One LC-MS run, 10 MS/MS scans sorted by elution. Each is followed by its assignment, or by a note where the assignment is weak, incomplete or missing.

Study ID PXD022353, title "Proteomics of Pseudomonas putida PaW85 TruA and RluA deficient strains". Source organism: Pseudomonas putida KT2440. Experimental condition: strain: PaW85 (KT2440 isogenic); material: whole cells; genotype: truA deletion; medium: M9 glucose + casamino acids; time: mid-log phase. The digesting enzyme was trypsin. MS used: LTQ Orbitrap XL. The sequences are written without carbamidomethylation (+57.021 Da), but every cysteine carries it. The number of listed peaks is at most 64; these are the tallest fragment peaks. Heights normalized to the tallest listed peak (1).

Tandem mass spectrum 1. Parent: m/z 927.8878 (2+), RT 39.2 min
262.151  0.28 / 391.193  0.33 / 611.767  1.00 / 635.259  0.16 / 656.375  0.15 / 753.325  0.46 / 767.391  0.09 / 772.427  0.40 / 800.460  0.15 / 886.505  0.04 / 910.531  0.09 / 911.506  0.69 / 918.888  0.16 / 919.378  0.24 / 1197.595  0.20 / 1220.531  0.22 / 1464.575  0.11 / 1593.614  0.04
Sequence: GYEPADSRQTDEDESR
Assignment confidence: 0.90
Close rivals: nothing close
Fragment annotation:
ion	m/z
y2	262.151
y3	391.193
y10(2+)	611.767
y5	635.259
y13(2+)	753.325
parent-18(2+)	918.888
parent-17(2+)	919.378
b11	1220.531
b13	1464.575
b14	1593.614

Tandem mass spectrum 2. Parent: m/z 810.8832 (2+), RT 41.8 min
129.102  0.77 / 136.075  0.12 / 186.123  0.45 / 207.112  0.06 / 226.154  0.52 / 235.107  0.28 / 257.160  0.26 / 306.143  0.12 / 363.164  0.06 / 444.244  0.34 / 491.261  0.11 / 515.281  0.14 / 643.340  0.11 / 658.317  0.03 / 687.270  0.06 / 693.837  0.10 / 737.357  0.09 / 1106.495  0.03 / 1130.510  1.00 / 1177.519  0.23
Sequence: YAAGKPACATDAPKAE
Assignment confidence: 0.90
Close rivals: nothing close
Fragment annotation:
ion	m/z
imm Y	136.075
internal GK	186.123
a2	207.112
internal KP	226.154
b2	235.107
internal AGK	257.160
b3	306.143
b4	363.164
y4	444.244
b5	491.261
y5	515.281
y13(2+)	658.317
y14(2+)	693.837
b15(2+)	737.357
b11	1106.495
y11	1130.510
b12	1177.519

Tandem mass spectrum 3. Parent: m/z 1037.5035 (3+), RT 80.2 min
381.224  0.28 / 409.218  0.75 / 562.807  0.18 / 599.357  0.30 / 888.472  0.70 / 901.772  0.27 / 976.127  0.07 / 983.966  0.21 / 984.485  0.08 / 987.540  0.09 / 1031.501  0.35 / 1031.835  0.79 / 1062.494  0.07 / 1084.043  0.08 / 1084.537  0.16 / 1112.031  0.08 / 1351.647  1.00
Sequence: ALSHPHSVDSLPTSANQEDHVSMAPAAGKR
Assignment confidence: 0.90
Close rivals: nothing close
Fragment annotation:
ion	m/z
a4	381.224
b4	409.218
y11(2+)	562.807
y6	599.357
y9	888.472
y28(3+)	976.127
y19(2+)	983.966
y10	987.540
b10	1031.501
parent-17(3+)	1031.835
b20(2+)	1062.494
y21(2+)	1084.043
y21(2+) M+1	1084.537
b21(2+)	1112.031
y26(2+)	1351.647

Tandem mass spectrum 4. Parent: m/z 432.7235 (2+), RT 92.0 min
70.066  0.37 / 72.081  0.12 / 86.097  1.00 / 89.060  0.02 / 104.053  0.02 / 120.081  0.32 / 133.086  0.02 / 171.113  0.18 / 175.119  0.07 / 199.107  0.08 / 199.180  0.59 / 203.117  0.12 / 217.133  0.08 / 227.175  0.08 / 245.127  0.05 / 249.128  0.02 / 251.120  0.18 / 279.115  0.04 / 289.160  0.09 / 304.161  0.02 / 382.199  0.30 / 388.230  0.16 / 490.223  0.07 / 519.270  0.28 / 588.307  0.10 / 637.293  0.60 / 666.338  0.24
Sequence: TPFMVGGR
Assignment confidence: 0.99
Close rivals: nothing close
Fragment annotation:
ion	m/z
imm P	70.066
imm V	72.081
imm M	104.053
imm F	120.081
a2	171.113
y1	175.119
b2	199.107
internal PF-28	217.133
internal PF	245.127
internal FM-28	251.120
internal FM	279.115
y3	289.160
y7(2+)	382.199
y4	388.230
y5	519.270
y6	666.338

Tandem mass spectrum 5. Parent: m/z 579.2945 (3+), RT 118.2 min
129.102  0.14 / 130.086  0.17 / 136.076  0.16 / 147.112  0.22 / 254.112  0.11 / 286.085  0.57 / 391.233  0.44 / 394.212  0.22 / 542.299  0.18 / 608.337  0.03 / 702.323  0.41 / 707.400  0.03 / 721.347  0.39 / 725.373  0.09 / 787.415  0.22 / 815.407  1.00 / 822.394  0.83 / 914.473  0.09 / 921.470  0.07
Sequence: LMRDEGLVTSNEPFK
Assignment confidence: 0.90
Close rivals: nothing close
Fragment annotation:
ion	m/z
y1-18	129.102
y1-17	130.086
y1	147.112
y3	391.233
b6	702.323
y6	721.347
a7	787.415
b7	815.407
y7	822.394
b8	914.473
y8	921.470

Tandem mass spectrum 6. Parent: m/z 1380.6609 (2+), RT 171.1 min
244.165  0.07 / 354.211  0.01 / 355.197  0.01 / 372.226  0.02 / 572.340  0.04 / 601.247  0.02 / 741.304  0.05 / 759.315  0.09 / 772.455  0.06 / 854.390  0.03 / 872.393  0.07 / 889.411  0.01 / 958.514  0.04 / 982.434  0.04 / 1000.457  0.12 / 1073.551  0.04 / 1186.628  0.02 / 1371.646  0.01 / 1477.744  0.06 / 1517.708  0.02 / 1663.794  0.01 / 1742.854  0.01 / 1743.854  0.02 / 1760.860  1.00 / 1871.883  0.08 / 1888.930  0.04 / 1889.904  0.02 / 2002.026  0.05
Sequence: ASLDDQELQPGEYQLDADSLTVQPK
Assignment confidence: 0.99
Close rivals: nothing close
Fragment annotation:
ion	m/z
y2	244.165
y3-18	354.211
y3-17	355.197
y3	372.226
y5	572.340
b7-18	741.304
b7	759.315
y7	772.455
b8-18	854.390
b8	872.393
y9	958.514
b9-18	982.434
b9	1000.457
y10	1073.551
y11	1186.628
parent-18(2+)	1371.646
y13	1477.744
y15	1663.794
y16-18	1742.854
y16-17	1743.854
y16	1760.860
y17-17	1871.883
y17	1888.930
y18	2002.026

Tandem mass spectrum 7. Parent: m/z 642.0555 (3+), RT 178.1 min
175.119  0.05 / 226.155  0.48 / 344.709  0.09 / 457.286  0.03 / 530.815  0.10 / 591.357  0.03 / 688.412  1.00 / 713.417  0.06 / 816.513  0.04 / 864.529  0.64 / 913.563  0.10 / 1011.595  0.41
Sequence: ALIRPVVDFPKPGVIFR
Assignment confidence: 0.90
Close rivals: nothing close
Fragment annotation:
ion	m/z
y1	175.119
internal PK	226.155
y6(2+)	344.709
y8(2+)	457.286
y9(2+)	530.815
y5	591.357
y6	688.412
y7	816.513
b8	864.529
y8	913.563
b9	1011.595

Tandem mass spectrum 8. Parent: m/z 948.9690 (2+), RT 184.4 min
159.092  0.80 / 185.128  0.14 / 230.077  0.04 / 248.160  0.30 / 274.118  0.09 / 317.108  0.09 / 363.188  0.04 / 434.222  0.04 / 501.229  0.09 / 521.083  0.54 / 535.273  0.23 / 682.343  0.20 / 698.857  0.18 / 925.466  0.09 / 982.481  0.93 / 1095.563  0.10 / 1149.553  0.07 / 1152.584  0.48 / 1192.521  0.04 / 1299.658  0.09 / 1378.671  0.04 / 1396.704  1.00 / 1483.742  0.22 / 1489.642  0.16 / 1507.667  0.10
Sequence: IANDSPFGLGGSVFTADTK
Assignment confidence: 0.99
Close rivals: nothing close
Fragment annotation:
ion	m/z
b2	185.128
internal ND	230.077
y2	248.160
internal NDS	317.108
y3	363.188
y4	434.222
b5	501.229
y5	535.273
y6	682.343
y14(2+)	698.857
y9	925.466
y10	982.481
y11	1095.563
y12	1152.584
y13	1299.658
y14	1396.704
y15	1483.742

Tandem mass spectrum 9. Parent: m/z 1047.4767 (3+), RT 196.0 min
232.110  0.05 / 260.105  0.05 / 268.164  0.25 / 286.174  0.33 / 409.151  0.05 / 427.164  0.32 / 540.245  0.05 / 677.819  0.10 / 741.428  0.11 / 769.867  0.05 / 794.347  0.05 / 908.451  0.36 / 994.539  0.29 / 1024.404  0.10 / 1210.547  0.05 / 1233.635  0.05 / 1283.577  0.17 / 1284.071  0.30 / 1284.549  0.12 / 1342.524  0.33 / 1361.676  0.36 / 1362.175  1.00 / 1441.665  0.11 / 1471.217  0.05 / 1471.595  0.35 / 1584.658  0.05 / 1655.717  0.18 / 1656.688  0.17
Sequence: QMTTIFGDNIHNIAIEGNFDDCQEMVK
Assignment confidence: 0.45
Close rivals: QMTTLFGDNIHNIAIEGNFDDCQEMVK - 0.45
Fragment annotation, taking the likeliest candidate:
ion	m/z
a2	232.110
b2	260.105
b12-18(2+)	677.819
b14-18(2+)	769.867
y6	794.347
y8	1024.404
y22(2+)	1283.577
y22(2+) M+1	1284.071
y11	1342.524
y12	1471.595
y13	1584.658
y14	1655.717

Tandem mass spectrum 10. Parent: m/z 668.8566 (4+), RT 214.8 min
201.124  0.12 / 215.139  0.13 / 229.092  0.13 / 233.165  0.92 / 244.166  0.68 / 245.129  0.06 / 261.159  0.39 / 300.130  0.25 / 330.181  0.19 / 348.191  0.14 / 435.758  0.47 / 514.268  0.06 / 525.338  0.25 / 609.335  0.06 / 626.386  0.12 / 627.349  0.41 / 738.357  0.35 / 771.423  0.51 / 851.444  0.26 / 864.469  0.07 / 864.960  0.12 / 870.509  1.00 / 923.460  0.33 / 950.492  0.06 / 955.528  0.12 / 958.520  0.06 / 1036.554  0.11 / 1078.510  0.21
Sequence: LFSITGLDSHPELQYTPFTPAIPK
Assignment confidence: 0.90
Close rivals: nothing close
Fragment annotation:
ion	m/z
internal SI	201.124
internal IT	215.139
a2	233.165
y2	244.166
internal PF	245.129
b2	261.159
b3-18	330.181
b3	348.191
y8(2+)	435.758
internal PFTPA	514.268
y5	525.338
y6	626.386
internal PFTPAI	627.349
b15(2+)	851.444
y8	870.509
b17(2+)	950.492